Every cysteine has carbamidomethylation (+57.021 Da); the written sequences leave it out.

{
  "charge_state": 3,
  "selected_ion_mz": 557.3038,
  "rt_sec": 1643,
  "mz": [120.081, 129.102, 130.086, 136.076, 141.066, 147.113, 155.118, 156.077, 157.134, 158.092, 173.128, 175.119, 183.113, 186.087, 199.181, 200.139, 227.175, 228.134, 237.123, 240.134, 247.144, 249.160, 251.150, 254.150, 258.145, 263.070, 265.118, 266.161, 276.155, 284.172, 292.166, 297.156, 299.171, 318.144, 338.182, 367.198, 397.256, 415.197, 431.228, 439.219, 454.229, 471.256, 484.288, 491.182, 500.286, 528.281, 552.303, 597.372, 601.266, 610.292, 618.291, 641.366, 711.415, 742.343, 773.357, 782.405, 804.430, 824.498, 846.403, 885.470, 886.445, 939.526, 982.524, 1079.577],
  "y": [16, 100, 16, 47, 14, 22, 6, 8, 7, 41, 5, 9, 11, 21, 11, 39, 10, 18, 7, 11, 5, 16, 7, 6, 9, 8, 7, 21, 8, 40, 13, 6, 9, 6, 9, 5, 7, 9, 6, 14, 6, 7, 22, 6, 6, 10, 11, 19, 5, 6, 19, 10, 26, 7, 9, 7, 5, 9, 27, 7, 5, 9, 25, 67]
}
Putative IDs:
  NLKDM(ox)IDINLSIHK - confident
Elemental formula: C72H124N20O23S; Error: +1.6 ppm; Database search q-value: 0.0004; Protein match: High molecular weight rhoptry protein 2 (RhopH2, C0H571); Position in protein: 882-895; Measured neutral mass: 1668.890 Da; Residues whose order the peaks leave open: N1-L2, K3-D4
Peak assignments: 129.102 y_1-H2O, 284.172 y_2, 200.139 a_2, 846.403 b_7, 711.415 y_6, 484.288 y_4, 147.113 y_1, 266.161 y_2-H2O, 618.291 b_5, 597.372 y_5, 228.134 b_2, 130.086 y_1-NH3, 824.498 y_7, 338.182 internal-SIH, 939.526 y_8, 471.256 b_4, 782.405 b_7-CH4SO, 397.256 y_3, 454.229 b_4-NH3, 491.182 internal-DM(ox)ID, 601.266 b_5-NH3

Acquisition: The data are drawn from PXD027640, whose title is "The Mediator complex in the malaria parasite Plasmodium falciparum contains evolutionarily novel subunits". The sample was prepared from Plasmodium falciparum 3D7. The study asks whether Plasmodium falciparum has a Mediator complex. It identifies interaction partners of the conserved Mediator subunit PfMed31 by co-immunoprecipitation of HA-tagged PfMed31 from parasites, followed by mass spectrometry. Only one pull-down run is deposited. Digest: trypsin. Spectrometer: Q Exactive.